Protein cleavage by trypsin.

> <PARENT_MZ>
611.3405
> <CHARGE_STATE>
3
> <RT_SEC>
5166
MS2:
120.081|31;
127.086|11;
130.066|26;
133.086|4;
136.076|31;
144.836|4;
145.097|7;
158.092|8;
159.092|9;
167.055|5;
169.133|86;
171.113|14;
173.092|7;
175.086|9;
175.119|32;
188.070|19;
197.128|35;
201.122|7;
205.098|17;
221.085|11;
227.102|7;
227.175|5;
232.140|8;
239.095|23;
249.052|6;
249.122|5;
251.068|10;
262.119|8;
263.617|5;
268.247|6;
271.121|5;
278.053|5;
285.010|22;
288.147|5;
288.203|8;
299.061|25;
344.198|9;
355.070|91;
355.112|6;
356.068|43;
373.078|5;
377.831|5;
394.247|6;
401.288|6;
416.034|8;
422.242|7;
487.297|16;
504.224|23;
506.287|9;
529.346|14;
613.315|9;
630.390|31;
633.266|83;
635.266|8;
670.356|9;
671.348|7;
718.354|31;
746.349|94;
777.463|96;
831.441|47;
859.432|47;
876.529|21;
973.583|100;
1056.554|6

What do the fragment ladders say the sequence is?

The neutral mass of the precursor (m/z 611.3405, 3+) is 1831.000 Da.

y ladder, read from the C-terminal end, beginning with water plus a proton (19.018):
y1 175.119: +156.101 = R
y2 288.203: +113.084 = L/I
y3 401.288: +113.085 = L/I
y4 529.346: +128.058 = Q
y5 630.390: +101.044 = T
y6 777.463: +147.073 = F
y7 876.529: +99.066 = V
y8 973.583: +97.054 = P
Going from the last y ion to the whole peptide (MH+): 858.42 = a gap of unknown composition

b series, N-terminal end first, starting from the mass of a proton (1.007):
b2 288.147: +287.140 = a gap that could be M + R, or T + W
b4 504.224: +216.077 = a gap that could be C + L/I, or D + T, or E + S
b5 633.266: +129.042 = E
b6 746.349: +113.083 = L/I
b7 859.432: +113.083 = L/I

So far the sequence reads [gap 287.140][gap 216.077]ELLPVFTQLLR, with masses in place of the unread parts. Read L as L or I.

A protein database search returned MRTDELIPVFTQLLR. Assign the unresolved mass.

Gap 287.140 -> MR (287.142)
Gap 216.077 -> TD (216.075)
The peptide's calculated mass is 1831.003 Da.

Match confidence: 0.99
Fragment assignments:
  120.081 Imm-F
  158.092 y1-NH3+
  169.133 int. PV-CO
  175.119 y1+
  197.128 int. PV
  227.175 int. LI
  249.122 int. FT
  271.121 b2-NH3+
  288.147 b2+
  288.203 y2+
  344.198 int. PVF
  401.288 y3+
  487.297 y8++
  504.224 b4+
  529.346 y4+
  630.390 y5+
  633.266 b5+
  718.354 a6+
  746.349 b6+
  777.463 y6+
  831.441 a7+
  859.432 b7+
  876.529 y7+
  973.583 y8+